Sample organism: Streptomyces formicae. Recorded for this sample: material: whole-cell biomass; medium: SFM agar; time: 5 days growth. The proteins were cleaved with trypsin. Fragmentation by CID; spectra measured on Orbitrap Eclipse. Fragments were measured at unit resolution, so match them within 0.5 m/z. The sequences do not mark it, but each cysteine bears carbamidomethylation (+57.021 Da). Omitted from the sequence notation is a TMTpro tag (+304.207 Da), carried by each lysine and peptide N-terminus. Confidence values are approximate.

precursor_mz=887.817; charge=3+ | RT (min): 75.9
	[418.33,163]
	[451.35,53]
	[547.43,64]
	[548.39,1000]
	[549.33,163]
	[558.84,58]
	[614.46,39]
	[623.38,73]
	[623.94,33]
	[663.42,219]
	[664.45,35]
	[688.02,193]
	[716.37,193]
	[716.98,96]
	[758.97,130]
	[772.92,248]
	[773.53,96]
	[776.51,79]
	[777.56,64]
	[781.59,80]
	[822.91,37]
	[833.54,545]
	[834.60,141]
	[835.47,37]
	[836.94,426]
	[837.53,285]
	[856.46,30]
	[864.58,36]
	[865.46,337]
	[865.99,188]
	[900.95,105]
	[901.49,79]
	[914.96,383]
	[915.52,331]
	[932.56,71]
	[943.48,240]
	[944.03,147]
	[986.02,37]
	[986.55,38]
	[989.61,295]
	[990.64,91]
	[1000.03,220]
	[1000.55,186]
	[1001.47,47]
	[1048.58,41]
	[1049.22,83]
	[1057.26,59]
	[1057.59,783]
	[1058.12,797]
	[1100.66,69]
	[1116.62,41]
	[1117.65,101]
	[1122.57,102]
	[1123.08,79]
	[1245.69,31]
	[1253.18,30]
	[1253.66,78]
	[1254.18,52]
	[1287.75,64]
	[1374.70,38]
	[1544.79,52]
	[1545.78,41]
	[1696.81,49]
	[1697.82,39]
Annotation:
418.33: b1
451.35: y1
548.39: y2
549.33: y2 isotope
558.84: b7++
614.46: b3
663.42: y3
664.45: y3 isotope
688.02: b9++
716.37: b10++
772.92: b11++
773.53: y12++
776.51: y4
833.54: y5
834.60: y5 isotope
836.94: b12++
856.46: b13-H2O++
864.58: b5
865.46: b13++
914.96: b14++
932.56: y6
943.48: b15++ or y15++
989.61: y7
990.64: y7 isotope
1000.03: b16++
1048.58: b17-H2O++
1057.59: b17++
1100.66: y8-NH3
1116.62: b7
1117.65: y8
1122.57: y18++
1245.69: b8
1287.75: y10
1374.70: b9
1544.79: b11
Best candidate: IPVYSHDEEGLQGVGLDPK [confident, 99%]
Chemical formula: C107[13C]14H191N25[15N]4O37 | Calculated mass: 2660.4307 Da | Matched intensity: 67% | Cleavages seen: 15 of 18 | Residues whose order the peaks leave open: P2-V3, Y4-S5, H6-D7